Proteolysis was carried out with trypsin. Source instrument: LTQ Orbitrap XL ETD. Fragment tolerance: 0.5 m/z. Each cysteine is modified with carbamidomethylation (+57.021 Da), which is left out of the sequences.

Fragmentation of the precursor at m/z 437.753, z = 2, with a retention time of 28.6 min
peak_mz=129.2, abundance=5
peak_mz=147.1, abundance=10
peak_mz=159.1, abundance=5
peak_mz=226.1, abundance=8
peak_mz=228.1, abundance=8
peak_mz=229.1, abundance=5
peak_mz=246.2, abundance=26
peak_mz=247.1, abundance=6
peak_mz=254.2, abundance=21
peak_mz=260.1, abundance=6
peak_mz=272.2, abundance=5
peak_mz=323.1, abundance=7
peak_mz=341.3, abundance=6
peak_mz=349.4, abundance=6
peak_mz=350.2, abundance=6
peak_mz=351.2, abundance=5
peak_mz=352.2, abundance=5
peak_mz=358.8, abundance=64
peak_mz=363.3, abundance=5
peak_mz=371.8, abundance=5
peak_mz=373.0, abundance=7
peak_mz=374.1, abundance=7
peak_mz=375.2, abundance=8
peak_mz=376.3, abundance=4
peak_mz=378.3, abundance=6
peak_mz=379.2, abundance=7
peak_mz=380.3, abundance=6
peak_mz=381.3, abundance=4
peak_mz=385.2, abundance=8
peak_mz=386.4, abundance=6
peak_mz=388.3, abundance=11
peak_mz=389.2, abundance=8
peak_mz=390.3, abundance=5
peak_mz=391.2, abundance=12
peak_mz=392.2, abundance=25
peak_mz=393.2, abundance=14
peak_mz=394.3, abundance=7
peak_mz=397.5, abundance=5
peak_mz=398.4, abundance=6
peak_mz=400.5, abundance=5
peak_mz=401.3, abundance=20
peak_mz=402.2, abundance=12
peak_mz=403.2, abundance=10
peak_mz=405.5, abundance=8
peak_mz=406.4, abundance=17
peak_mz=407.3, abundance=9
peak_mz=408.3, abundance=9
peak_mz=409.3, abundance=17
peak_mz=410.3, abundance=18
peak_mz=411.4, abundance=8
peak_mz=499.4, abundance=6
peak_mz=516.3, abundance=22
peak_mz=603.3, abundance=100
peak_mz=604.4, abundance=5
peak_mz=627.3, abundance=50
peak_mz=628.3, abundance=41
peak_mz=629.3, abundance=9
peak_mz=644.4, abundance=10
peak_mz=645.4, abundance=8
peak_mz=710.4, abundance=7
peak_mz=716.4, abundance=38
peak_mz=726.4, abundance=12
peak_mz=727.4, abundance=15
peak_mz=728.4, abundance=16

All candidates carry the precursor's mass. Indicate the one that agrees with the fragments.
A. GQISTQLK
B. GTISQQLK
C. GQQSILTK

B: GTISQQLK. Matched b and y ions stand at 6 for A, 11 for B and 5 for C.

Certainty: 0.99
Fragment ions: 147.1 y1, 260.1 y2, 388.3 y3, 516.3 y4, 603.3 y5, 716.4 y6, 358.8 y6++, 409.3 y7++, 159.1 b2, 272.2 b3, 728.4 b7, 129.2 y1-H2O, 254.2 b3-H2O, 710.4 b7-H2O, 604.4 y5 iso1